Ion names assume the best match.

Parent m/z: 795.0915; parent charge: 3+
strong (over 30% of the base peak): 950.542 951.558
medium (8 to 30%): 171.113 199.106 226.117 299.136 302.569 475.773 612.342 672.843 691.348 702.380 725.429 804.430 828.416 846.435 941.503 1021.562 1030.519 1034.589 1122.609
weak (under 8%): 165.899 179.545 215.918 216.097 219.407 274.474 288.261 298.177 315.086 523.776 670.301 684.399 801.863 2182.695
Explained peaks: 612.342 (y6+) | 725.429 (y7+ +L) | 950.542 (y9+ +PQ) | 475.773 (y9++) | 1021.562 (y10+ +A) | 1122.609 (y11+ +T) | 199.106 (b2+ +TP) | 298.177 (b3+ +V) | 702.380 (b7+) | 846.435 (b9+ +GS) | 804.430 (y16-NH3++) | 828.416 (b9-H2O+) | 941.503 (b10-H2O+) | 171.113 (a2+) | 216.097 (SQ internal) | 226.117 (PQ internal)
Sequences that fit:
- TPVGSFLGSLSSQTAPQLGSHAIK: highly likely
PTMs: none
Theoretical neutral mass: 2382.2543 Da
Precursor mass error: -0.7 ppm
Explained intensity: 61%
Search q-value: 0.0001
Order not shown by the fragments: T1-P2, G4-L7, G8-S9, L10-Q13, P16-Q17, G19-K24

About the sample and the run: Species of origin: Aspergillus brasiliensis CBS 101740. Sample conditions: strain: CBS 101740; material: conidia; treatment: pulsed light; dose: 1.24 J/cm2. Cleaved with trypsin. Tandem mass spectra were obtained on Q Exactive HF.